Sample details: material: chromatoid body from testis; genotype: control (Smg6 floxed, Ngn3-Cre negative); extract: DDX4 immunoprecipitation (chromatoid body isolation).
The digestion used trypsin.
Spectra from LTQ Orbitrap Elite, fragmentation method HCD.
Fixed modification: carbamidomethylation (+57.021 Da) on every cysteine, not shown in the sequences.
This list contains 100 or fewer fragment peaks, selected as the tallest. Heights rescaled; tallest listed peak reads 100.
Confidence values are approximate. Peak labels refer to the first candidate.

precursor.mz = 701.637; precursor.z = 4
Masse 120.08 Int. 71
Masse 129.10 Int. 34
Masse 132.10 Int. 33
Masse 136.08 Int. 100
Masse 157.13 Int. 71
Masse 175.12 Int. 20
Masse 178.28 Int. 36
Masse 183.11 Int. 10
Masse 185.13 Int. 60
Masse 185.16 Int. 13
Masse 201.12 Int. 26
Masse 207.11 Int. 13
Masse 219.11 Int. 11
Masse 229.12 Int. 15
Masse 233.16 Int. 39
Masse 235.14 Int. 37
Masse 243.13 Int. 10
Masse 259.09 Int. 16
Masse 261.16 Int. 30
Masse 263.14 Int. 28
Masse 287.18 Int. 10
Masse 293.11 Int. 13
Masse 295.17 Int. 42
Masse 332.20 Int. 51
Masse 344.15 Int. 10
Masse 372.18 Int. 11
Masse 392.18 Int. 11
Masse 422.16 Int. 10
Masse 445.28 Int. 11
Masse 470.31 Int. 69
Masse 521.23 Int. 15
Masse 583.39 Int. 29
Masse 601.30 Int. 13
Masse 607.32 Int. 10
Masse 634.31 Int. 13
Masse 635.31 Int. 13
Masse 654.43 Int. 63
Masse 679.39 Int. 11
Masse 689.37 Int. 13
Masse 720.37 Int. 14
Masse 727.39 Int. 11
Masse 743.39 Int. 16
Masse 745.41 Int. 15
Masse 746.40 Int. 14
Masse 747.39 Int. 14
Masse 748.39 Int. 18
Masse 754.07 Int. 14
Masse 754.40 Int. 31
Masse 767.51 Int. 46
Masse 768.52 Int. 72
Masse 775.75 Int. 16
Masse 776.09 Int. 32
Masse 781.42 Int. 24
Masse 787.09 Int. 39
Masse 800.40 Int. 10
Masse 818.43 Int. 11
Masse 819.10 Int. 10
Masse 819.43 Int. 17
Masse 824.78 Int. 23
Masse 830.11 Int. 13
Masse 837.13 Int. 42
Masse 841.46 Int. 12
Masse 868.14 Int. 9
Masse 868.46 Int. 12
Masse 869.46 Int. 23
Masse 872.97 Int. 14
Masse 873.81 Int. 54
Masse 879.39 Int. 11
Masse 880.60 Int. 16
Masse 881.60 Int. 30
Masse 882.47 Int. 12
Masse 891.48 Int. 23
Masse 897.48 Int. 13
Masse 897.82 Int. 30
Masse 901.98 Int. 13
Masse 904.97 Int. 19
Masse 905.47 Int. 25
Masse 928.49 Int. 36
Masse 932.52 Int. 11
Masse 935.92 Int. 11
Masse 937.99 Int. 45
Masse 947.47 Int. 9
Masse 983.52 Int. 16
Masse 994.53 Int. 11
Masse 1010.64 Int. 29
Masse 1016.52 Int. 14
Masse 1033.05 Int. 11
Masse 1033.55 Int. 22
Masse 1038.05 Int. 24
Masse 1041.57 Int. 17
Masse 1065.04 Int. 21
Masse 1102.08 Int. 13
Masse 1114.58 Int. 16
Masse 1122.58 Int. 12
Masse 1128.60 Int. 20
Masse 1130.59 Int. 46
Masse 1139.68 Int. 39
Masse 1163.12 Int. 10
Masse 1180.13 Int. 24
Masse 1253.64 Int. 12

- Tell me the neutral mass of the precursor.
  The neutral mass is 2802.519 Da, from (m/z − 1.00728) × 4.

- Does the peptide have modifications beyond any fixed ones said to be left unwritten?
  No, none.

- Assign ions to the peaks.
  132.10 is y1; 295.17 is y2; 841.46 is y6; 928.49 is y7; 1041.57 is y8; 1128.60 is y9; 869.46 is y14^2; 937.99 is y15^2; 994.53 is y16^2; 1038.05 is y17^2; 1102.08 is y18^2; 1130.59 is y19^2; 754.07 is y19^3; 1180.13 is y20^2; 787.09 is y20^3; 824.78 is y21^3; 873.81 is y22^3; 897.48 is y23^3; 185.13 is b2; 332.20 is b3; 445.28 is b4; 837.13 is b22^3; 891.48 is b23^3; 872.97 is b16-H2O^2; 157.13 is a2; 120.08 is immonium F; 136.08 is immonium Y; 754.40 is y19^3 13C; 897.82 is y23^3 13C

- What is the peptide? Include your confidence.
  LAFLVGQSIHREPNLSLSNRLYYL - very high, 99%

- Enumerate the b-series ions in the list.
  b2, b3, b4, b22 and b23.

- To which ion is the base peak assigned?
  m/z 136.08 is due to immonium Y, that is, the immonium ion of tyrosine.

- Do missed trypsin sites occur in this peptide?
  The count is 2, after R11 and R20.

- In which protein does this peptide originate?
  Piwi-like protein 1 (Piwil1, Q9JMB7), residues 839 to 862.